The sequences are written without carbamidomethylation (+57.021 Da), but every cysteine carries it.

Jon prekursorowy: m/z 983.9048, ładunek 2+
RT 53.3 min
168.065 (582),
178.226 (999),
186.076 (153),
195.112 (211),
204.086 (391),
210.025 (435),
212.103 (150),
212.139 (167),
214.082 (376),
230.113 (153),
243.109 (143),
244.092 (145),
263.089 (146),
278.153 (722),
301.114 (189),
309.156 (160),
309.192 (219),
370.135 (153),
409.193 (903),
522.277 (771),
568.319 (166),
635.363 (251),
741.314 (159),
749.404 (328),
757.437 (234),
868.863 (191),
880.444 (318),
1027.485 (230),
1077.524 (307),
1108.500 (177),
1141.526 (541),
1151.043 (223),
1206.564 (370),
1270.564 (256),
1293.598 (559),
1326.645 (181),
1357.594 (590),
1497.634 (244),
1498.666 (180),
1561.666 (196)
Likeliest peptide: GSSSSGM[+15.9949]SENM[+15.9949]MNMLLMK
Chance of being right: 0.90
Mods: oxidation on M7 and oxidation on M11 | Theoretical neutral mass: 1965.7974 Da | Measured neutral mass: 1965.795 Da | Order taken from the database: G1-S5, G6-M7, M14-L16, M17-K18
Annotated peaks:
168.065 (582) [none],
178.226 (999) [none],
186.076 (153) [none],
195.112 (211) [none],
204.086 (391) [none],
210.025 (435) [none],
212.103 (150) [none],
212.139 (167) [none],
214.082 (376) [b3-H2O],
230.113 (153) [none],
243.109 (143) [none],
244.092 (145) [none],
263.089 (146) [none],
278.153 (722) [y2],
301.114 (189) [b4-H2O],
309.156 (160) [none],
309.192 (219) [none],
370.135 (153) [none],
409.193 (903) [none],
522.277 (771) [none],
568.319 (166) [none],
635.363 (251) [y5],
741.314 (159) [none],
749.404 (328) [y6],
757.437 (234) [none],
868.863 (191) [none],
880.444 (318) [y7],
1027.485 (230) [y8],
1077.524 (307) [y9-CH4SO],
1108.500 (177) [none],
1141.526 (541) [y9],
1151.043 (223) [none],
1206.564 (370) [y10-CH4SO],
1270.564 (256) [y10],
1293.598 (559) [y11-CH4SO],
1326.645 (181) [none],
1357.594 (590) [y11],
1497.634 (244) [none],
1498.666 (180) [none],
1561.666 (196) [y13]

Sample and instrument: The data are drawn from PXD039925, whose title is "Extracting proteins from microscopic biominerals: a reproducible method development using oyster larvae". Organism: Magallana hongkongensis. The sample: material: larval shell; time: larva. Peptides were produced with trypsin as the protease. Instrument: Orbitrap Fusion Lumos, HCD.